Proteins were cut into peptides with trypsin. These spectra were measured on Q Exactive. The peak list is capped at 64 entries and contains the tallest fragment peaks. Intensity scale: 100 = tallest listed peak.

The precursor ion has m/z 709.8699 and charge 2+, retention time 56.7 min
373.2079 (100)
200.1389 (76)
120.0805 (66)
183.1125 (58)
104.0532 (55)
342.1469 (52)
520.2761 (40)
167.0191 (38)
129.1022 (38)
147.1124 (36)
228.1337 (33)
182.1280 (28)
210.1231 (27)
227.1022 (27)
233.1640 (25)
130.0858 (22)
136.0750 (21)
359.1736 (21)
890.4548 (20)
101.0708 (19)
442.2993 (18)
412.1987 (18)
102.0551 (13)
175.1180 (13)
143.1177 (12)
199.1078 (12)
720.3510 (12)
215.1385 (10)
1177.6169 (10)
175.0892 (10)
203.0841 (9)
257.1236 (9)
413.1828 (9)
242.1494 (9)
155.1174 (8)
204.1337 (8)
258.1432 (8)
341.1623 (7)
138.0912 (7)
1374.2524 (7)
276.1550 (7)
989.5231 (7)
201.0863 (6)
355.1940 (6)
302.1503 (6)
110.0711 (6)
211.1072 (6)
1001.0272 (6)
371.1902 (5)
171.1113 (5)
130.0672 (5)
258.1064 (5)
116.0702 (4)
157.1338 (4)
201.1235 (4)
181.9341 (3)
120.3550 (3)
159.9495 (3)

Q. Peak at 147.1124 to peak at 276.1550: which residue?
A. The two peaks differ by 129.0426; this matches glutamate (E), residue mass 129.0426.

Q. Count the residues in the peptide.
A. 13 residues.

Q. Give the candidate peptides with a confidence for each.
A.
* QVMAVGIAEFPEK - confident

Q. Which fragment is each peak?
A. 101.07 -> a1 | 102.06 -> Imm-E | 104.05 -> Imm-M | 120.08 -> Imm-F | 129.10 -> y1-H2O | 130.09 -> y1-NH3 | 143.12 -> AV-CO internal | 147.11 -> y1 | 171.11 -> AV internal | 175.09 -> MA-CO internal | 199.11 -> PE-CO internal | 200.14 -> a2 | 201.09 -> AE internal | 203.08 -> MA internal | 210.12 -> b2-H2O | 211.11 -> b2-NH3 | 227.10 -> PE internal | 228.13 -> b2 | 242.15 -> GIA internal | 258.14 -> y2-H2O | 276.16 -> y2 | 302.15 -> VMA internal | 341.16 -> b3-H2O | 342.15 -> b3-NH3 | 355.19 -> y3-H2O | 359.17 -> b3 | 371.19 -> GIAE internal | 373.21 -> y3 | 412.20 -> b4-H2O | 413.18 -> b4-NH3 | 520.28 -> y4 | 720.35 -> y6 | 890.45 -> y8 | 989.52 -> y9

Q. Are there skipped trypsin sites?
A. None present.